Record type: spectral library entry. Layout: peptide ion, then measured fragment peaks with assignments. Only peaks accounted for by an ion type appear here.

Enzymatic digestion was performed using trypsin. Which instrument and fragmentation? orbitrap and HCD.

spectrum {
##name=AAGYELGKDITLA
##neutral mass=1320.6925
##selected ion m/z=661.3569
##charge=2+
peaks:
> [136.08]=999 <Imm-Y>
> [143.08]=405 <b2>
> [115.09]=399 <a2>
> [905.44]=340 <b9>
> [200.10]=329 <b3>
> [203.14]=283 <y2>
> [414.24]=213 <internal LGKD>
> [350.14]=185 <internal GYE>
> [1018.52]=150 <b10>
> [301.15]=123 <internal GKD>
> [492.21]=104 <b5>
> [1101.56]=91 <b11-18>
> [421.17]=89 <internal AGYE>
}
ID confidence: confident

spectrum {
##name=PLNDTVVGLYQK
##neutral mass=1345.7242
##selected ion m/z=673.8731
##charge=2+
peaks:
> [136.08]=999 <Imm-Y>
> [183.15]=950 <a2>
> [129.10]=399 <y1-18>
> [211.15]=330 <b2>
> [608.34]=321 <y5>
> [258.15]=288 <y2-17>
> [147.11]=274 <y1>
> [438.24]=260 <y3>
> [101.07]=244 <Imm-Q>
> [707.41]=232 <y6>
> [440.22]=184 <b4>
> [292.13]=168 <internal YQ>
> [1136.60]=165 <y10>
> [275.17]=160 <y2>
> [257.16]=154 <y2-18>
> [130.09]=147 <y1-17>
> [325.19]=144 <b3>
> [173.13]=123 <internal TV-28>
> [331.13]=101 <internal NDT>
> [907.52]=99 <y8>
> [541.27]=99 <b5>
> [523.25]=95 <b5-18>
> [230.08]=94 <internal ND>
> [313.12]=93 <internal NDT-18>
> [228.14]=90 <internal LN>
> [1249.69]=89 <y11>
> [201.12]=85 <internal TV>
> [1022.56]=85 <y9>
}
ID confidence: confident

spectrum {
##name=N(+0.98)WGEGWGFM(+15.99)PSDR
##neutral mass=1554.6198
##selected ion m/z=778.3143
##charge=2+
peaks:
> [274.12]=999 <a2>
> [761.36]=824 <y7-64>
> [159.09]=692 <Imm-W>
> [474.23]=661 <y4>
> [1004.46]=640 <y9-64>
> [1190.52]=620 <y11-64>
> [175.12]=574 <y1>
> [825.36]=392 <y7>
> [302.11]=366 <b2>
> [457.21]=251 <y4-17>
> [947.44]=246 <y8-64>
> [120.08]=245 <Imm-F>
> [359.14]=209 <b3>
> [1068.46]=176 <y9>
> [1133.50]=162 <y10-64>
> [284.10]=140 <b2-18>
> [1254.52]=133 <y11>
> [704.34]=132 <y6-64>
> [244.11]=127 <internal WG>
> [621.26]=119 <y5>
}
ID confidence: confident

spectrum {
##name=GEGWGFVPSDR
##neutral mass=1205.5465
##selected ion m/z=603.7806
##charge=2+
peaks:
> [777.39]=999 <y7>
> [159.09]=757 <Imm-W>
> [474.23]=689 <y4>
> [175.12]=384 <y1>
> [216.11]=267 <internal GW-28>
> [120.08]=251 <Imm-F>
> [573.30]=246 <y5>
> [187.07]=244 <b2>
> [457.21]=243 <y4-17>
> [720.37]=213 <y6>
> [159.08]=197 <a2>
> [244.11]=195 <internal GW>
> [1020.50]=145 <y9>
> [102.06]=62 <Imm-E>
> [301.13]=60 <internal GWG>
> [963.48]=56 <y8>
> [205.10]=50 <internal GF>
> [412.16]=38 <b4-18>
> [360.15]=37 <y3-17>
> [177.10]=36 <internal GF-28>
}
ID confidence: confident